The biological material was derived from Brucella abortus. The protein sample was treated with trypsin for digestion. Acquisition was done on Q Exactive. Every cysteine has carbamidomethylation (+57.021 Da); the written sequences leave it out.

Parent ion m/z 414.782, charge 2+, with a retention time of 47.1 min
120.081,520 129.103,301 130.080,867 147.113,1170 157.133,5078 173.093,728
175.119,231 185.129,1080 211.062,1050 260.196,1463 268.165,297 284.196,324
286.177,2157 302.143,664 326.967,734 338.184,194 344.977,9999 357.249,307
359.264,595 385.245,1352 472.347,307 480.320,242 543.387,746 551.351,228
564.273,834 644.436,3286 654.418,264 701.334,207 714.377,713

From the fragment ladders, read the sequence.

Converting the precursor at m/z 414.782 (2+) to neutral mass gives 827.549 Da.

y series (read from the C-terminus; start 19.018, water plus a proton):
y1 147.113: +128.095 = K
y2 260.196: +113.083 = L/I
y3 359.264: +99.068 = V
y4 472.347: +113.083 = L/I
y5 543.387: +71.040 = A
y6 644.436: +101.049 = T
The whole peptide (MH+) lies 184.12 above the last y ion, matching a mass that would fit A + L/I

b ladder, starting at 1.007 for a proton, read from the N-terminus:
b2 185.129: +184.122 = a mass that would fit A + L/I
b3 286.177: +101.048 = T

Putting the steps together: [gap 184.122]TALVLK. This is not a full sequence. Any L could be I.

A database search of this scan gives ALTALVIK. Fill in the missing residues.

AL accounts for the 184.122 gap (calc. 184.121).
Peptide mass: 827.548 Da (calculated).

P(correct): 99%
Identified fragments:
129.103	y1-H2O
147.113	y1
157.133	a2
173.093	internal-TA
185.129	b2
260.196	y2
268.165	b3-H2O
284.196	internal-ALV
286.177	b3
359.264	y3
385.245	internal-TALV
472.347	y4
543.387	y5
551.351	b6-H2O
644.436	y6